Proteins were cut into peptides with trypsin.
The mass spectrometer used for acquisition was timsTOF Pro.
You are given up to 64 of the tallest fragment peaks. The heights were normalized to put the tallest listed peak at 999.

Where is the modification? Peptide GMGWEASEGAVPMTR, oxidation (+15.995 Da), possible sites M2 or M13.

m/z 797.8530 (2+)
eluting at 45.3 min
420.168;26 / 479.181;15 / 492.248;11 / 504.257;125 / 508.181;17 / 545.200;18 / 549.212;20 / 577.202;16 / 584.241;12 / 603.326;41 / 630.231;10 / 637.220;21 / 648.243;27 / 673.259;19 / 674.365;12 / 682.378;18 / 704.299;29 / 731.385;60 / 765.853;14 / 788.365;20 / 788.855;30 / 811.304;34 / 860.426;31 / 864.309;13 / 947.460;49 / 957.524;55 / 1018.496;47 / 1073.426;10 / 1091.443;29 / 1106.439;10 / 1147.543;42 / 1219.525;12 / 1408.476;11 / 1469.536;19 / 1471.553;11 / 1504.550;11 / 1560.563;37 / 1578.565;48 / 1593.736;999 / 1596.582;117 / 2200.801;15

Ion evidence (y4 at 504.257, y7 at 731.385 and y9 at 947.460) fits M2, not M13. So it is M2: GM[Oxidation]GWEASEGAVPMTR.

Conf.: 0.99
Fragment annotation:
y4 504.257
a5 549.212
b5 577.202
b6-CH4SO 584.241
y5 603.326
b6-H2O 630.231
b6 648.243
y6 674.365
y7 731.385
p-CH4SO++ 765.853
y8 860.426
b8 864.309
y9 947.460
y10 1018.496
b11-H2O 1073.426
b11 1091.443
y11 1147.543